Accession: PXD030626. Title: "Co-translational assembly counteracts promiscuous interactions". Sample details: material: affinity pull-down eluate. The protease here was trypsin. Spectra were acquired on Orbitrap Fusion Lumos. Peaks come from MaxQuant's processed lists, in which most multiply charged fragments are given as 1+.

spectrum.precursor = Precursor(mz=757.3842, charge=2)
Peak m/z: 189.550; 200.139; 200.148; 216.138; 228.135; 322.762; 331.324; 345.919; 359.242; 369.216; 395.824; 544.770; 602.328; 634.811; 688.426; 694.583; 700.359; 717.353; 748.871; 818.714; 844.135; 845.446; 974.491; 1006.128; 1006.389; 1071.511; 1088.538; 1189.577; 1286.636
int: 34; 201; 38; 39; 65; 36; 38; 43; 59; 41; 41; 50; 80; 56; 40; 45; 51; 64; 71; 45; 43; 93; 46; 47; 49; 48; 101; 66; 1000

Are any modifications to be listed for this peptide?
No, none.

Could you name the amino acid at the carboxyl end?
Arginine (R).

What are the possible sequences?
NLPTNEKDQDAIR - 99%

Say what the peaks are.
359.242 (y3); 602.328 (y5); 717.353 (y6); 845.446 (y7); 974.491 (y8); 1088.538 (y9); 544.770 (y9^2+); 1189.577 (y10); 1286.636 (y11); 700.359 (y12^2+); 228.135 (b2); 1071.511 (y9-NH3); 634.811 (y11-H2O^2+); 200.139 (a2); 748.871 (precursor-NH3^2+)

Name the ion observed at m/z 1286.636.
The peak at m/z 1286.636 is assigned to y11, which represents the last 11 residues (PTNEKDQDAIR), charge 1+.

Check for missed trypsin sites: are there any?
Yes, 1; the enzyme did not cut after K7.